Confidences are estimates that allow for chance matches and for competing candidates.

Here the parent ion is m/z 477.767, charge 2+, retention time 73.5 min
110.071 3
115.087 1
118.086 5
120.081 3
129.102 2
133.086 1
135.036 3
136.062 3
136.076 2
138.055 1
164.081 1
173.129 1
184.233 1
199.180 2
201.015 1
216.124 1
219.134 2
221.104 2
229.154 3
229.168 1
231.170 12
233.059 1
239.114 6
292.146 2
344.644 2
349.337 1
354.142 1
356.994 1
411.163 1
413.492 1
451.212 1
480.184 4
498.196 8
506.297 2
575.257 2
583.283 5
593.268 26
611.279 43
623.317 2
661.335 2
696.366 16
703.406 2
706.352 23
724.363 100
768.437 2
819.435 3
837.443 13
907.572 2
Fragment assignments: 110.071: imm. H, 118.086: y1, 221.104: b2-H2O, 231.170: y2, 239.114: b2, 354.142: b3, 411.163: b4, 480.184: b5-H2O, 498.196: b5, 583.283: a6, 593.268: b6-H2O, 611.279: b6, 696.366: a7, 706.352: b7-H2O, 724.363: b7, 819.435: b8-H2O, 837.443: b8
Match: THDGSILIV [very high]
Theoretical neutral mass: 953.5182 Da
Backbone bonds with an ion: 7 of 8
Protein: Nuclear factor erythroid 2-related factor 3 (NFE2L3, Q9Y4A8)
Location: 667-675
Protein's organism: Homo sapiens

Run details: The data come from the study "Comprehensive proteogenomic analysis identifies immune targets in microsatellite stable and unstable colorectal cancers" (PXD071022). Source species: Homo sapiens. Sample details: material: primary tumor tissue (colon); clinical group: colorectal adenocarcinoma; extract: HLA class I peptides (W6/32 immunoprecipitation). Note that the peptides were measured with no protease digestion. The mass spectrometer was Orbitrap Ascend.